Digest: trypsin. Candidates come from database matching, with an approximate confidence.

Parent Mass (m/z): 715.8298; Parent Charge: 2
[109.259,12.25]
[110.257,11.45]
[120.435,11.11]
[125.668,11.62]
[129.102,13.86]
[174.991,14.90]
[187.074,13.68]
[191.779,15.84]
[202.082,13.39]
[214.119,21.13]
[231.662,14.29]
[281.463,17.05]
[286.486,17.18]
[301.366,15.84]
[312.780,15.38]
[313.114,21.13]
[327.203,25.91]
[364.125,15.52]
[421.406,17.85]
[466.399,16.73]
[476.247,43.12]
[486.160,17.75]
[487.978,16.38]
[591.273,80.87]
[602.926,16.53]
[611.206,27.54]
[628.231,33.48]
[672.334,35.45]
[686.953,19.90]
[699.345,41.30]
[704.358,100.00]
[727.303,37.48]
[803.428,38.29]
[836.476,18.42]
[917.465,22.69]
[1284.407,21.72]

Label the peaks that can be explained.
[(476.247, "y(4)"), (591.273, "y(5) +D"), (704.358, "y(6) +I"), (803.428, "y(7) +V"), (917.465, "y(8) +N"), (313.114, "b(3) +[-17.0265]-QSN"), (628.231, "b(6) +SNN"), (727.303, "b(7) +V"), (129.102, "y(1)-18"), (611.206, "b(6)-17"), (202.082, "int(SN)"), (214.119, "int(NV)"), (327.203, "int(NVI)")]

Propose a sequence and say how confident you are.
[-17.0265]-QSNSNNVIDSNQK
Confidence: high, 99%

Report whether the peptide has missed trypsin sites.
There are none.

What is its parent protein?
Plasmin and fibronectin-binding protein A (pfbA, Q8CYC9), residues 617 to 629.

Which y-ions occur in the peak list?
y4, y5, y6, y7 and y8.